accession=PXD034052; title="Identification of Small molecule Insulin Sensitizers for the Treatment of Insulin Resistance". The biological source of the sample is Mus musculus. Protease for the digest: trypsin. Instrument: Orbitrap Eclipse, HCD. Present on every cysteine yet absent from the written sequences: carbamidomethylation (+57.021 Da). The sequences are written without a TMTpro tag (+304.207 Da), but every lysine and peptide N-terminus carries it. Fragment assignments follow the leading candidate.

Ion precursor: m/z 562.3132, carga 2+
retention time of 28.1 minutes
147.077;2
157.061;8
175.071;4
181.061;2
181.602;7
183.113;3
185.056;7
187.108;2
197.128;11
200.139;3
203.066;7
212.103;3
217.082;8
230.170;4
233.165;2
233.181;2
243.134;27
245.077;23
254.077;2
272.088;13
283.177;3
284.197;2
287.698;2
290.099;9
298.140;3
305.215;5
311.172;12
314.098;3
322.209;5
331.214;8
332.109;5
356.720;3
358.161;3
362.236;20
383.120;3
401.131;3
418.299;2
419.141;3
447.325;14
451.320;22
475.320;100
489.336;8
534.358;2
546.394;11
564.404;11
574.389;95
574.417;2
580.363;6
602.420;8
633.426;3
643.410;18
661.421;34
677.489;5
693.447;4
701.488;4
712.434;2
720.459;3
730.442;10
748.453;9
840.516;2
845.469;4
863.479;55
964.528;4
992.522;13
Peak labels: 147.08 [SS-CO internal], 157.06 [SS-H2O internal], 175.07 [SS internal], 185.06 [SD-H2O internal], 187.11 [VS internal], 203.07 [SD internal], 217.08 [DE-CO internal], 243.13 [y2-H2O], 245.08 [DE internal], 272.09 [SSD-H2O internal], 290.10 [SSD internal], 305.22 [cleaved tag], 314.10 [SDE-H2O internal], 332.11 [SDE internal], 358.16 [y3-H2O], 362.24 [b1], 419.14 [SSDE internal], 447.33 [a2], 475.32 [b2], 546.39 [a3], 574.39 [b3], 633.43 [a4], 643.41 [b4-H2O], 661.42 [b4], 720.46 [a5], 730.44 [b5-H2O], 748.45 [b5], 845.47 [b6-H2O], 863.48 [b6], 964.53 [a7], 992.52 [b7]
First choice: GLVSSDEL
Probability: 0.99
Formula: C42[13C]7H83N9[15N]2O18
Calculated monoisotopic mass: 1122.6093 Da
From protein: Spectrin alpha chain, non-erythrocytic 1 (Sptan1, P16546)
Location: 1360-1367
Protein's organism: Mus musculus
Neutral mass: 1122.612 Da
Cleavage: one end was not made by the enzyme